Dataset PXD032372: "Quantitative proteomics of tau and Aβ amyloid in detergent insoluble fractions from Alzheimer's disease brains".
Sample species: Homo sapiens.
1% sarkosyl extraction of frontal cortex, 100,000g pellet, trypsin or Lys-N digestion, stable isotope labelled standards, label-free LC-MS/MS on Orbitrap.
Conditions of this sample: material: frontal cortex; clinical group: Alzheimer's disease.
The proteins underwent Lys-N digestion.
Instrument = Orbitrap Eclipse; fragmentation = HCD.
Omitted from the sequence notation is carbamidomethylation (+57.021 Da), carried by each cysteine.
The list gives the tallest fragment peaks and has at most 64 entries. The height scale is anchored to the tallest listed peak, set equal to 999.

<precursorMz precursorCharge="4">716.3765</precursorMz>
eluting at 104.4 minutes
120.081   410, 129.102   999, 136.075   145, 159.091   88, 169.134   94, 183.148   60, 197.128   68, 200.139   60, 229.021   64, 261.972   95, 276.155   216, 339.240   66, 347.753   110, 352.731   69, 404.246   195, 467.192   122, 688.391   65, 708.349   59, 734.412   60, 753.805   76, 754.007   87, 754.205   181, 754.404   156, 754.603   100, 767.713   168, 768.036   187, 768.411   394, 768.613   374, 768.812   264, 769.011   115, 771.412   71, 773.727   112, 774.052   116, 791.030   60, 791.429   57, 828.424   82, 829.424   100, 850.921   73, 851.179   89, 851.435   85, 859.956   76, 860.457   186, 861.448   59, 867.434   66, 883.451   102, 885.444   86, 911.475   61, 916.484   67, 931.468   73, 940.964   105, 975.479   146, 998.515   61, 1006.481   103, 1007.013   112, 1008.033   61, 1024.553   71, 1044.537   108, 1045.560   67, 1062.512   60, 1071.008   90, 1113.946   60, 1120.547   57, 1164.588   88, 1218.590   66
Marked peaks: 120.08: F immonium, 276.16: y2, 1007.01: b18^2+, 940.96: y15^2+, 1006.48: y16^2+, 883.45: y14^2+, 1071.01: y17^2+, 159.09: W immonium, 885.44: b16-17^2+, 1218.59: y20^2+, 998.52: b18-17^2+, 1120.55: y18^2+
Sequence: KVAKPVVEMDGDEMTRIIWQFIKE
ID confidence: 90%
Elemental formula: C129H208N32O37S2; Monoisotopic mass: 2861.4820 Da; Explained intensity: 19%; Cleavages seen: 8 of 23; Source protein: Isocitrate dehydrogenase [NADP], mitochondrial (IDH2, P48735); Residues: 45-68; Observed mass: 2861.477 Da